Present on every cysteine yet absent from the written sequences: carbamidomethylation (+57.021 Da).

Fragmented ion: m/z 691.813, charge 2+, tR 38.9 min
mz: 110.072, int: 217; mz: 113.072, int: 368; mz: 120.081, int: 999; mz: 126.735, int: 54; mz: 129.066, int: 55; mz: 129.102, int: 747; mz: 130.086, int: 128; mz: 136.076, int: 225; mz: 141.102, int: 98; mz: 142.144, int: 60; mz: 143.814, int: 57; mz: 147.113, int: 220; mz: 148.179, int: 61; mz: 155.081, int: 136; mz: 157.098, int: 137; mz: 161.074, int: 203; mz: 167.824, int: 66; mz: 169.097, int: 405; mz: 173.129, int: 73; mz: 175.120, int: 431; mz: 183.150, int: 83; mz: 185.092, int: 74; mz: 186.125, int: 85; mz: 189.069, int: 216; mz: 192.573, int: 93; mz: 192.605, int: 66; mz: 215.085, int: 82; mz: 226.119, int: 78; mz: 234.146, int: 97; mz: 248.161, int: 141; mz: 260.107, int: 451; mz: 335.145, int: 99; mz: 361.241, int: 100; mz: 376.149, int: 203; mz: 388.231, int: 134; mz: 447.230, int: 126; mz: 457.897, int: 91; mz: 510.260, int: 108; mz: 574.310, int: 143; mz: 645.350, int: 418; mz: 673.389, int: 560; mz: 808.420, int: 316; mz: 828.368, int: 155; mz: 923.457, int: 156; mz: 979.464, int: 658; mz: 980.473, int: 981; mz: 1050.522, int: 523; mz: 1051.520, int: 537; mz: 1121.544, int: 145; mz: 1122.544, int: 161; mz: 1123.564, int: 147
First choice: (carb)-M(ox)AAAGNYAWVNR (good)
Mods: carbamylation on the N-terminus and oxidation on M1 | Molecular formula: C59H87N19O18S | Matched intensity: 31% | Cleavages seen: 8 of 11 | Source protein: RNA-splicing ligase RtcB homolog (RTCB, Q9Y3I0) | Taxon: Homo sapiens | Measured neutral mass: 1381.611 Da | Order not fixed by the main ion series: M1-A2, G5-N6, V10-N11
Peak identities:
  136.076 imm. Y
  175.120 y1
  388.231 y3
  574.310 y4
  645.350 y5
  808.420 y6
  979.464 y8
  1050.522 y9
  1051.520 y9 M+1
  1121.544 y10
  1122.544 y10 M+1

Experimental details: This sample is of Homo sapiens origin. Fragmentation technique: HCD.